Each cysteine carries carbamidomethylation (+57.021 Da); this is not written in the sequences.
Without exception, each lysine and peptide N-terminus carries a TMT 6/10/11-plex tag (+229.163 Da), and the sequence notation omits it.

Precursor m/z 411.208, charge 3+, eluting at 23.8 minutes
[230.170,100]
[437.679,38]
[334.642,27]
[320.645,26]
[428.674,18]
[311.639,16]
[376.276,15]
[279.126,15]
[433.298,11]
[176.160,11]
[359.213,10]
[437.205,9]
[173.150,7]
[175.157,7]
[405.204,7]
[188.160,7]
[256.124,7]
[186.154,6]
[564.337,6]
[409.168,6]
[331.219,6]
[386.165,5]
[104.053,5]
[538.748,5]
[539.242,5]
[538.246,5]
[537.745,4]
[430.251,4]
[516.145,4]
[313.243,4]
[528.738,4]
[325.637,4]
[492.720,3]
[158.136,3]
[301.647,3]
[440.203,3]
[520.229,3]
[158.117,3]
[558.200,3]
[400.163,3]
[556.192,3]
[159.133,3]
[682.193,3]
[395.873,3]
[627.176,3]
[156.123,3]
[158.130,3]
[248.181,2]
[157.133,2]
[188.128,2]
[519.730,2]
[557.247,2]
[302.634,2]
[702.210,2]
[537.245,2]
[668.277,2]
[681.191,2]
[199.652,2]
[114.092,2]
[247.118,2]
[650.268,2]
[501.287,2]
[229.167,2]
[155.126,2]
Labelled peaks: 104.05 = Imm-M | 230.17 = tag ion | 331.22 = a1+ | 359.21 = b1+ | 376.28 = y1+ | 405.20 = precursor-H2O+++ | 430.25 = b2+ | 433.30 = y2+ | 437.21 = y6++ | 501.29 = b3+ | 564.34 = y3+ | 650.27 = b4-H2O+ | 668.28 = b4+
Best match: EAAEMGK and a calcium ion in place of two protons (+37.947 Da), position not fixed by the fragments [0.90]
Precursor neutral mass: 1230.602 Da

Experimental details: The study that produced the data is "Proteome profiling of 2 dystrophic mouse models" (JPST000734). Sample species: Mus musculus. Recorded for this sample: strain: C57BL/6 background; material: tibialis anterior muscle; health: mixed: healthy and Duchenne muscular dystrophy models; multiplexed genotypes: wild type, mdx, mdx52 (3 mice each); fraction: IEF fraction 47. Protease used: trypsin. The measurements used Q Exactive as the mass spectrometer and HCD for fragmentation.